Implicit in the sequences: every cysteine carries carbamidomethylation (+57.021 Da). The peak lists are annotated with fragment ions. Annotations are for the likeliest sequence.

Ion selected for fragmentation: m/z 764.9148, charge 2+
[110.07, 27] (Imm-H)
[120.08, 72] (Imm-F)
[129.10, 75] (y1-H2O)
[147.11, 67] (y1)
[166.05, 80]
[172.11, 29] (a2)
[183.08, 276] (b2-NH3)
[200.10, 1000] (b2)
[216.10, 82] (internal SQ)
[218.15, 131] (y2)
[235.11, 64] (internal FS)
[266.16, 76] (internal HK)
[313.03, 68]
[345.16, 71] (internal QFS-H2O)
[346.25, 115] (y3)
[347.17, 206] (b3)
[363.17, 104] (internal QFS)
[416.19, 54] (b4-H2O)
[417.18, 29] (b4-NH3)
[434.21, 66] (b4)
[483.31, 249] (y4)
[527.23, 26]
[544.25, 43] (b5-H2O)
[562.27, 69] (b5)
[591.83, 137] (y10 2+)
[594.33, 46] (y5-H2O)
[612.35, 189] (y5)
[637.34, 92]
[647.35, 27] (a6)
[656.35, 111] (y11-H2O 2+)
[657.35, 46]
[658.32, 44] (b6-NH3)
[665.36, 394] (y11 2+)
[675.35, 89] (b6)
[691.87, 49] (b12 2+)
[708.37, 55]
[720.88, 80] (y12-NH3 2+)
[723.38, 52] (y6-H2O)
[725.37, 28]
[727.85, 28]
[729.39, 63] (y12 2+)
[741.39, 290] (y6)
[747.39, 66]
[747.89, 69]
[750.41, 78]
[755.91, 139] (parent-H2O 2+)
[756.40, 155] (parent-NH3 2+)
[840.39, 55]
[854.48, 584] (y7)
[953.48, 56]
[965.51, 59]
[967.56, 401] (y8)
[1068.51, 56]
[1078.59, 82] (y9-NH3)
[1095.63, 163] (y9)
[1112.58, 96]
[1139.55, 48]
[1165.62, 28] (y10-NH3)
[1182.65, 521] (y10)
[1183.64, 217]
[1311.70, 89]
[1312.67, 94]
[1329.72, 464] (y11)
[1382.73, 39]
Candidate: AQFSQILEEHKAK
Estimated probability: 0.99
Mods: none
Theoretical neutral mass: 1527.8045 Da
Error: +6.9 ppm
Matched intensity: 83%
Bonds covered: 12 of 12
Observed mass: 1527.815 Da
Residues the ladder does not order: none

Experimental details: This sample is of Homo sapiens origin. The sample was digested using trypsin. MS2 fragmentation method: HCD.